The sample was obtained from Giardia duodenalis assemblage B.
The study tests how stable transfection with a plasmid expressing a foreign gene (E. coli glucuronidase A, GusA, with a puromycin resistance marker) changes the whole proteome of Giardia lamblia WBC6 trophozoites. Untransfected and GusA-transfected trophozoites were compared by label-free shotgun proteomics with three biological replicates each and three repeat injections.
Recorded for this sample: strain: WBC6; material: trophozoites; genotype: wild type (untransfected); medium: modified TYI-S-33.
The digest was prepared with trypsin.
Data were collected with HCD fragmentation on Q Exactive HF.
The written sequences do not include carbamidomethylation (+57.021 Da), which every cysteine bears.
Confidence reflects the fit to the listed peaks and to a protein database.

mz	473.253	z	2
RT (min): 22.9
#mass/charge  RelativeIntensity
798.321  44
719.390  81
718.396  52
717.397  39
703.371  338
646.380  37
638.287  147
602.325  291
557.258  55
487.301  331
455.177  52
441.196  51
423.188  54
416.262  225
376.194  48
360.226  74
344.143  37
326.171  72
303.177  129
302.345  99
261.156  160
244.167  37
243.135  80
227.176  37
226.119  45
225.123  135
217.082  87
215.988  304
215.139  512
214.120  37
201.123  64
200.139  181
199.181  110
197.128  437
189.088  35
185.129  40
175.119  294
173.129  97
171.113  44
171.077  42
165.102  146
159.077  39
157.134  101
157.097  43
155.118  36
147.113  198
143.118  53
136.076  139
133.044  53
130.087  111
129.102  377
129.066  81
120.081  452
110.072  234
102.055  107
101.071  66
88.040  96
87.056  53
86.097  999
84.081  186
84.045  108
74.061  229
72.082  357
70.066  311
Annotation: 74.061 immonium T | 84.045 immonium E-H2O | 86.097 immonium L/I | 88.040 immonium D | 101.071 immonium Q | 102.055 a1 | 175.119 y1 | 215.139 a2 | 225.123 b2-H2O | 243.135 b2 | 303.177 y2 | 326.171 b3-H2O | 416.262 y3 | 441.196 b4-H2O | 487.301 y4 | 602.325 y5 | 703.371 y6
What it could be:
1. ELTDALQR [99%]
Modified residues: none | Molecular formula: C39H68N12O15 | Explained intensity: 42% | Bond coverage: 6 of 7 | Measured neutral mass: 944.491 Da